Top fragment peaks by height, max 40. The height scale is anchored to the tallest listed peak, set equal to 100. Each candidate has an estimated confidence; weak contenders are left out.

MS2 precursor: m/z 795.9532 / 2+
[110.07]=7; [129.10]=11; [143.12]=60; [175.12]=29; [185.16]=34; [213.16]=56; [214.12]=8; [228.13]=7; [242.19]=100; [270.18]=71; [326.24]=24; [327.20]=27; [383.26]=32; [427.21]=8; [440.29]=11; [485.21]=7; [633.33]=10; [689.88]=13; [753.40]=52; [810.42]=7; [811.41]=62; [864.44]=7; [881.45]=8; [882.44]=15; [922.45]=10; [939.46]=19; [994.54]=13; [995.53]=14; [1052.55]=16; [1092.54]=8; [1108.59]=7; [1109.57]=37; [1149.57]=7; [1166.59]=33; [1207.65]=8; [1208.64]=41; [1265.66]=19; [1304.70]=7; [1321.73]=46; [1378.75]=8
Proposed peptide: LVIVNLQPTK[+58.0055]HDR, probability 0.70
Precursor neutral mass: 1589.892 Da
Assignments:
[110.07]=7 "imm. H"; [129.10]=11 "?"; [143.12]=60 "?"; [175.12]=29 "y1"; [185.16]=34 "a2"; [213.16]=56 "b2"; [214.12]=8 "?"; [228.13]=7 "?"; [242.19]=100 "?"; [270.18]=71 "?"; [326.24]=24 "b3"; [327.20]=27 "internal IVN"; [383.26]=32 "?"; [427.21]=8 "y3"; [440.29]=11 "internal IVNL"; [485.21]=7 "?"; [633.33]=10 "y10++"; [689.88]=13 "y11++"; [753.40]=52 "?"; [810.42]=7 "?"; [811.41]=62 "y6"; [864.44]=7 "?"; [881.45]=8 "?"; [882.44]=15 "?"; [922.45]=10 "y7-NH3"; [939.46]=19 "y7"; [994.54]=13 "?"; [995.53]=14 "?"; [1052.55]=16 "y8"; [1092.54]=8 "?"; [1108.59]=7 "?"; [1109.57]=37 "?"; [1149.57]=7 "y9-NH3"; [1166.59]=33 "y9"; [1207.65]=8 "?"; [1208.64]=41 "?"; [1265.66]=19 "y10"; [1304.70]=7 "?"; [1321.73]=46 "?"; [1378.75]=8 "y11"

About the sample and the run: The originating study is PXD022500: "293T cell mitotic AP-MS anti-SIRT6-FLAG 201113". Organism(s): Homo sapiens. Proteins were digested with trypsin. Setup: Q Exactive HF, HCD.